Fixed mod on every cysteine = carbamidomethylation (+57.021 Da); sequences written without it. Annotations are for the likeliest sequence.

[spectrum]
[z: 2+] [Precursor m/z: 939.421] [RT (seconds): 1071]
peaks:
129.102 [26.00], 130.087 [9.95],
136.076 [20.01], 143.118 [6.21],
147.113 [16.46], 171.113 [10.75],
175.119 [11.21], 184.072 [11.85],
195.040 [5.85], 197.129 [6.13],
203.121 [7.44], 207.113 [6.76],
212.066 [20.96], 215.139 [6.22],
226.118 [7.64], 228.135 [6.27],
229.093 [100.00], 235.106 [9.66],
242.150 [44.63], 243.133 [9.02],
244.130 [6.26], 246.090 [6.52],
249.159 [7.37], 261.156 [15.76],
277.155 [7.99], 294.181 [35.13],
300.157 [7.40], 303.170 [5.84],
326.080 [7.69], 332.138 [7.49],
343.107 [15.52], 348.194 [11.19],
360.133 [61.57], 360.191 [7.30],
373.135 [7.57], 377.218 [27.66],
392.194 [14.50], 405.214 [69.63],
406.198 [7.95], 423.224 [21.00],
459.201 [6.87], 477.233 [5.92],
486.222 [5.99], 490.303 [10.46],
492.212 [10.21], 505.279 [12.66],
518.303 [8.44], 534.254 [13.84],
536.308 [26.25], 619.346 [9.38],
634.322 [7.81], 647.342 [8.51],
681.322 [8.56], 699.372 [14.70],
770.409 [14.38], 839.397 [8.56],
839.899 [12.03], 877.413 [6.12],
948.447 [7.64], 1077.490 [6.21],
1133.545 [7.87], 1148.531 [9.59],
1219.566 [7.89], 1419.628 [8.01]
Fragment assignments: 147.113 is y1+ +K, 261.156 is y2+ +N, 392.194 is y3+ +M, 505.279 is y4+ +L, 634.322 is y5+ +E, 877.413 is y7+ +NE, 948.447 is y8+ +A, 1077.490 is y9+ +E, 1148.531 is y10+ +A, 1219.566 is y11+ +A, 1419.628 is y13+ +EA, 229.093 is b2+ +NN, 360.133 is b3+ +M, 459.201 is b4+ +V, 129.102 is y1-H2O+, 130.087 is y1-NH3+, 244.130 is y2-NH3+, 212.066 is b2-NH3+, 343.107 is b3-NH3+, 332.138 is a3+, 300.157 is internal VEA, 373.135 is internal NEE, 486.222 is internal NEEL
Putative IDs: {"NNMVEAAAEANEELMNK": 0.99}
Molecular formula: C75H124N22O30S2
Calculated mass: 1876.8295 Da
Intensity explained: 42%
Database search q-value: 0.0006
Observed mass: 1876.827 Da
Stretches of unproven order: E5-A6, N11-E12

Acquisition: Protein cleavage by trypsin. These are HCD spectra acquired on Q Exactive.